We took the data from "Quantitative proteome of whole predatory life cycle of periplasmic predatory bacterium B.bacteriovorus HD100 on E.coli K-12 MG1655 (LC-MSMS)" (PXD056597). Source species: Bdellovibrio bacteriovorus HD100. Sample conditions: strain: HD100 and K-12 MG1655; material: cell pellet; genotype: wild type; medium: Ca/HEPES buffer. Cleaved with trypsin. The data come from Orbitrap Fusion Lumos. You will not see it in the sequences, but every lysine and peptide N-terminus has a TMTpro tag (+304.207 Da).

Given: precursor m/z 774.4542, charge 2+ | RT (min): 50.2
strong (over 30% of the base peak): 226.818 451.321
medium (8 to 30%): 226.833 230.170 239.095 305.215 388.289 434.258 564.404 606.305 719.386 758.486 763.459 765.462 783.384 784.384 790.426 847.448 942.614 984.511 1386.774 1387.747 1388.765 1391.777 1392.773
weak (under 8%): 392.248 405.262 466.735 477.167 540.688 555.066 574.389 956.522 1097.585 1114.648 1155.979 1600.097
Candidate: EGDIAGHLK - confident, 99%
Molecular formula: C56[13C]14H116N14[15N]4O20 | Precursor error: -1.7 ppm | Matched intensity: 36% | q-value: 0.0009 | From protein: Carboxyl-terminal protease (ctpA, Q6MRC0) | Position in protein: 384-392 | Organism: Bdellovibrio bacteriovorus | Observed mass: 1546.894 Da | Residues the ladder does not order: G2-D3
Explained peaks: y1 at 451.321, y2 at 564.404, b3 at 606.305, b7 at 984.511, whole tag at 305.215, b6 at 847.448, y4 at 758.486, b1 at 434.258, y6 at 942.614, b5 at 790.426, b4 at 719.386, y8 at 1114.648, b8 at 1097.585